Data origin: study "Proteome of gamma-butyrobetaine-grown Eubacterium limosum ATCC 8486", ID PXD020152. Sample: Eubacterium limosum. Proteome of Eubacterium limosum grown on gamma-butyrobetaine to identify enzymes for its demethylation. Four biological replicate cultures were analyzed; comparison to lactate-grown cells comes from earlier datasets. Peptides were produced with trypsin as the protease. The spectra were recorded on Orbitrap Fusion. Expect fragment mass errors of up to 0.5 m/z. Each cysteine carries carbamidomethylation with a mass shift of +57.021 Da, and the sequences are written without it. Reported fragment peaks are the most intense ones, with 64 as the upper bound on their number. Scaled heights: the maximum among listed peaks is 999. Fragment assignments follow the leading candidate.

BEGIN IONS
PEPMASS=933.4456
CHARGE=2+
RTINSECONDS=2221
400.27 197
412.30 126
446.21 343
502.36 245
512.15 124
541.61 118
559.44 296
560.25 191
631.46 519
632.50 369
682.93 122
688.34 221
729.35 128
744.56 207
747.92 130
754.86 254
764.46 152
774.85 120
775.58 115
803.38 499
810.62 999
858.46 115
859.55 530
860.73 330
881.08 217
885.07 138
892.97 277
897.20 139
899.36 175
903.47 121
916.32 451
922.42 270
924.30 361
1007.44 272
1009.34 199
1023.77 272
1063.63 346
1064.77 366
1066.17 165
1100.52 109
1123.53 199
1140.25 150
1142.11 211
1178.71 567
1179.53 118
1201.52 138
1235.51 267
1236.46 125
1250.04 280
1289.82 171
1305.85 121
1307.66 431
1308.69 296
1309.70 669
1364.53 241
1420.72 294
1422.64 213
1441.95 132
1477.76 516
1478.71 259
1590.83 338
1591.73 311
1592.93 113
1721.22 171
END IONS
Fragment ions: y(15)^2 810.62; y(10) 1178.71; y(7) 859.55; y(5) 631.46; b(14) 1477.76; b(8) 803.38; y(11) 1307.66; prec-H2O^2 924.30; y(9) 1063.63; b(5) 446.21; b(15) 1590.83; y(7) iso1 860.73; b(15) iso1 1591.73; b(6) 559.44; y(11) iso1 1308.69; y(12) 1420.72; b(10) 1007.44; b(12) 1235.51; b(14) iso1 1478.71; y(4) 502.36; b(13) 1364.53; b(7) 688.34; y(6) 744.56; b(12) iso1 1236.46; y(10) iso1 1179.53
ID: DMAGALEDGFDIEIIEK
Reliability: 0.99
Could also be: none in contention
Mods: none | Theoretical neutral mass: 1864.8764 Da | Protein match: 4-hydroxy-tetrahydrodipicolinate reductase (dapB, A0AAC9QUP7) | Protein positions: 125-141 | Organism: Eubacterium limosum